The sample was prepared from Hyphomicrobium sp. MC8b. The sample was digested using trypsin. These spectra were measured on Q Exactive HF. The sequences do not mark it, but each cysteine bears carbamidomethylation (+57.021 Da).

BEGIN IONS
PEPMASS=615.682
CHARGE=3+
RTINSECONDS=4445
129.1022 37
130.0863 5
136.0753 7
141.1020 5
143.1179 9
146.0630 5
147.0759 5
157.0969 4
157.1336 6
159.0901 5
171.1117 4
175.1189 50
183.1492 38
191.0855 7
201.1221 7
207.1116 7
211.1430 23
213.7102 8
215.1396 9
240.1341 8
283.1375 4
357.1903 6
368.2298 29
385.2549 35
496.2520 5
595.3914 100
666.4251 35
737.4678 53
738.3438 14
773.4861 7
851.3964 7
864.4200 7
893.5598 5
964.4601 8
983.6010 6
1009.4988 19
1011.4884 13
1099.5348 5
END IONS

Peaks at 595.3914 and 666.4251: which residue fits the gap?
Gap: 71.0337 | Match: alanine (A) | Residue mass: 71.0371

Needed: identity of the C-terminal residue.
Arginine, i.e. R.

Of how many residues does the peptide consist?
Peptide length = 17 residues.

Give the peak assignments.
{"175.1189": "y(1) +R", "385.2549": "y(3) +PI", "595.3914": "y(5) +PL", "666.4251": "y(6) +A", "737.4678": "y(7) +A", "893.5598": "y(9) +GV", "738.3438": "b(6)", "1009.4988": "b(9) +LTG", "368.2298": "y(3)-NH3", "496.2520": "b(9)-H2O++", "129.1022": "int. GV-CO", "143.1179": "int. VA-CO", "157.0969": "int. GV", "171.1117": "int. VA", "183.1492": "int. PL-CO", "201.1221": "int. TV", "211.1430": "int. PL", "215.1396": "int. LT", "240.1341": "int. AAP"}

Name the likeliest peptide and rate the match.
* M(ox)DKFTVLTGVAAPLPIR [secure, 99%]

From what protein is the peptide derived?
3-isopropylmalate dehydratase small subunit (leuD, A0A1I7NT75, Hyphomicrobium facile), residues 1 to 17 (shared; other genes: 1).